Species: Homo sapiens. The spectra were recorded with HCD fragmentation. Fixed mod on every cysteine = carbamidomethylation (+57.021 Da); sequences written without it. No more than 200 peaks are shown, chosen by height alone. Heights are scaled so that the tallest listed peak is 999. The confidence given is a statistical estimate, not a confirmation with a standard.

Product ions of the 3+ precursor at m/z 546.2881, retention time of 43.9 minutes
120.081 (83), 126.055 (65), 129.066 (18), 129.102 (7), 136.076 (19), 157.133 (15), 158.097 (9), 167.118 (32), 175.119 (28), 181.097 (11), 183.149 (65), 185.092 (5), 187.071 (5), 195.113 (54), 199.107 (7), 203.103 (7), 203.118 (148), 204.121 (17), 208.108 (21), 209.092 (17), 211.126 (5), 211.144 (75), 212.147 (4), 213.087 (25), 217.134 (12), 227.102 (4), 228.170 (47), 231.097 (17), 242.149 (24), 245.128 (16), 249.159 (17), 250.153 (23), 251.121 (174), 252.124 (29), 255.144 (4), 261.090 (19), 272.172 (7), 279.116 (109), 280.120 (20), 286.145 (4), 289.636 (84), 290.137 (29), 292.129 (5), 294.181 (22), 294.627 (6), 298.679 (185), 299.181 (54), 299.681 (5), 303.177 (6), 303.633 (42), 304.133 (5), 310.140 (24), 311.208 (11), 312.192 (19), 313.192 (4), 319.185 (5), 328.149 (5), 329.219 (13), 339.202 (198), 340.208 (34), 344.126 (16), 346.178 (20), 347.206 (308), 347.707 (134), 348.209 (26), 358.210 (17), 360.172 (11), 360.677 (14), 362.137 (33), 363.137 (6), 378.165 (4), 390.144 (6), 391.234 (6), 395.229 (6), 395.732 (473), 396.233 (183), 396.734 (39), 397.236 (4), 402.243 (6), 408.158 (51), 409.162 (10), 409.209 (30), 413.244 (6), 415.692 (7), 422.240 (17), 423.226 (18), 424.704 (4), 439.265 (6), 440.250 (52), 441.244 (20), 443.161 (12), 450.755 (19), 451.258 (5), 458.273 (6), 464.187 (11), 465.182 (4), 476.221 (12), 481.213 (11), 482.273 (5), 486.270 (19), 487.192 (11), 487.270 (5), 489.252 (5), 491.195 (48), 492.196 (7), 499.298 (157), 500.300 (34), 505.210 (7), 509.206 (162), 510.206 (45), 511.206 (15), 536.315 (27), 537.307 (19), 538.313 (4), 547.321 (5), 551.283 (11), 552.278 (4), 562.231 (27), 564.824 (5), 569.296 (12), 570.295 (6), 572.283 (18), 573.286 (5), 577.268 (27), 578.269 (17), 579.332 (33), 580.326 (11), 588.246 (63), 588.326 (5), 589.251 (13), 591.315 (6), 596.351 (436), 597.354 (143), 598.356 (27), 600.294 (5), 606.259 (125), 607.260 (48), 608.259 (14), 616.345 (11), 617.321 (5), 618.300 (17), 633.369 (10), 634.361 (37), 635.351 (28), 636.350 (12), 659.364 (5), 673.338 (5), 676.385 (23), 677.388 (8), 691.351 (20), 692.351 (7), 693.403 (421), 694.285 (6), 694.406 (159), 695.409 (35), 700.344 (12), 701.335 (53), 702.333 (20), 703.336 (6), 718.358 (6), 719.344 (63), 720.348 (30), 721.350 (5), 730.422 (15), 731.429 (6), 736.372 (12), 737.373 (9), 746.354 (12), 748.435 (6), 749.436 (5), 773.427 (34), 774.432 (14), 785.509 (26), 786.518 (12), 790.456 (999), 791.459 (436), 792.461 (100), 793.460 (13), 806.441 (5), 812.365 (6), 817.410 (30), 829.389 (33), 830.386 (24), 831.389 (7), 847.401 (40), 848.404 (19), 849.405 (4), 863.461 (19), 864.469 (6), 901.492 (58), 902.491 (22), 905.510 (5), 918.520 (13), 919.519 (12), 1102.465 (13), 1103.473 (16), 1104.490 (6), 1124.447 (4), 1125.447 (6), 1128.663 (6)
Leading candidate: FMETPLQPPPPVQR - 99%
Chemical formula: C75H117N19O20S | Mass error: -1.1 ppm | Intensity explained: 81% | Cleavages seen: 12 of 13 | Taxon: Homo sapiens | Measured neutral mass: 1635.842 Da | Order not fixed by the main ion series: F1-M2
Matched peaks:
120.081	imm(F)
167.118	int(PP-CO)
175.119	y1
181.097	int(TP-H2O)
183.149	int(PL-CO)
195.113	int(PP)
199.107	int(TP)
203.103	int(ET-CO)
211.144	int(PL)
212.147	int(PL) isotope
213.087	int(ET-H2O)
231.097	int(ET)
242.149	int(LQ)
250.153	y4²⁺
251.121	a2
252.124	a2 isotope
261.090	int(ME)
279.116	b2
280.120	b2 isotope
294.181	int(PPV)
298.679	y5²⁺
299.181	y5²⁺ isotope
299.681	y5²⁺ 2nd isotope
303.177	y2
310.140	int(ETP-H2O)
312.192	int(TPL)
313.192	int(TPL) isotope
328.149	int(ETP)
339.202	int(PLQ)
340.208	int(PLQ) isotope
344.126	int(MET-H2O)
347.206	y6²⁺
347.707	y6²⁺ isotope
348.209	y6²⁺ 2nd isotope
362.137	int(MET)
363.137	int(MET) isotope
390.144	b3-H2O
391.234	int(PPPV)
395.732	y7²⁺
396.233	y7²⁺ isotope
396.734	y7²⁺ 2nd isotope
397.236	y7²⁺ 3rd isotope
402.243	y3
408.158	b3
409.162	b3 isotope
422.240	int(PPVQ)
440.250	int(TPLQ)
481.213	a4
482.273	y4-NH3
491.195	b4-H2O
492.196	b4-H2O isotope
499.298	y4
500.300	y4 isotope
509.206	b4
510.206	b4 isotope
511.206	b4 2nd isotope
564.824	y10²⁺
588.246	b5-H2O
589.251	b5-H2O isotope
596.351	y5
597.354	y5 isotope
598.356	y5 2nd isotope
606.259	b5
607.260	b5 isotope
608.259	b5 2nd isotope
616.345	int(PPPPVQ)
691.351	a6
692.351	a6 isotope
693.403	y6
694.406	y6 isotope
695.409	y6 2nd isotope
701.335	b6-H2O
702.333	b6-H2O isotope
703.336	b6-H2O 2nd isotope
719.344	b6
720.348	b6 isotope
721.350	b6 2nd isotope
773.427	y7-NH3
774.432	y7-NH3 isotope
790.456	y7
791.459	y7 isotope
792.461	y7 2nd isotope
793.460	y7 3rd isotope
829.389	b7-H2O
830.386	b7-H2O isotope
831.389	b7-H2O 2nd isotope
847.401	b7
848.404	b7 isotope
849.405	b7 2nd isotope
901.492	y8-NH3
902.491	y8-NH3 isotope
918.520	y8
919.519	y8 isotope